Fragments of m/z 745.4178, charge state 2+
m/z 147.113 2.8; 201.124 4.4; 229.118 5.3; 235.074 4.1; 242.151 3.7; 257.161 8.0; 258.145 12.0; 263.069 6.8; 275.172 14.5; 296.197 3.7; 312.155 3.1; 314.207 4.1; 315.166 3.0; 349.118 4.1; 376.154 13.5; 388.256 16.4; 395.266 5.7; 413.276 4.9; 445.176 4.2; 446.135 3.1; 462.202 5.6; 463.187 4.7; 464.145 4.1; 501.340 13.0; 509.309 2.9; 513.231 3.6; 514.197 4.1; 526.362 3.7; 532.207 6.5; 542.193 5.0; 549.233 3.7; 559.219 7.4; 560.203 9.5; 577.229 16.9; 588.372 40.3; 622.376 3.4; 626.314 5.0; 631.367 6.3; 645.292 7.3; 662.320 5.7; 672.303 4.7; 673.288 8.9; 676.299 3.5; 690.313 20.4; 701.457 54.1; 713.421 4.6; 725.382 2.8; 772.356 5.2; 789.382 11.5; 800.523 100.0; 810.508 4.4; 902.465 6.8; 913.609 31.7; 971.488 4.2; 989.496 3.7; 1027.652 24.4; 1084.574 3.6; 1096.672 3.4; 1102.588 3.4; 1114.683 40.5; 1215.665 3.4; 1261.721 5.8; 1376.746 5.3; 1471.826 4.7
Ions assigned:
147.11 → y1 +K
275.17 → y2 +Q
388.26 → y3 +I
501.34 → y4 +L
588.37 → y5 +S
701.46 → y6 +L
800.52 → y7 +V
913.61 → y8 +I
1027.65 → y9 +N
1114.68 → y10 +S
1261.72 → y11 +M(ox)
631.37 → y11²⁺
1376.75 → y12 +D
229.12 → b2 +LD
376.15 → b3 +M(ox)
463.19 → b4 +S
577.23 → b5 +N
690.31 → b6 +I
789.38 → b7 +V
902.47 → b8 +L
989.50 → b9 +S
1102.59 → b10 +L
1215.67 → b11 +I
257.16 → y2-H2O
258.15 → y2-NH3
1096.67 → y10-H2O
312.16 → b3-CH4SO
445.18 → b4-H2O
513.23 → b5-CH4SO
559.22 → b5-H2O
560.20 → b5-NH3
626.31 → b6-CH4SO
672.30 → b6-H2O
673.29 → b6-NH3
725.38 → b7-CH4SO
772.36 → b7-NH3
971.49 → b9-H2O
1084.57 → b10-H2O
201.12 → a2
549.23 → a5
662.32 → a6
713.42 → precursor-CH4SO²⁺
235.07 → int(M(ox)S)
242.15 → int(IQ)
263.07 → int(DM(ox))
296.20 → int(LSL-H2O)
314.21 → int(LSL)
315.17 → int(SNI)
349.12 → int(M(ox)SN)
413.28 → int(IVLS)
462.20 → int(M(ox)SNI)
464.15 → int(DM(ox)SN)
Top hit: LDM(ox)SNIVLSLIQK
Confidence in the match: almost certain
Close rivals: n/a
Modifications: oxidation on M3
Molecular formula: C65H116N16O21S
Monoisotopic mass: 1488.8222 Da
Mass error: -0.8 ppm
Matched intensity: 92%
Bonds covered: 12 of 12
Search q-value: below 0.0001
From protein: A-kinase anchoring protein 4 (AKAP4, A0A286ZWH7)
Location: 631-643
Protein's organism: Sus scrofa
Neutral mass: 1488.821 Da
Order not fixed by the main ion series: none

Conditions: The specimen is from Sus scrofa domesticus. The study compares the proteome of fresh and frozen-thawed boar spermatozoa taken from the cauda epididymis and from the ejaculate of the same boars, which differ in how well they survive freezing. Four sperm sources (fresh and frozen-thawed, epididymal and ejaculated) were quantified by SWATH with three technical replicates each. The protease here was trypsin. What were the spectra measured on? TripleTOF 5600.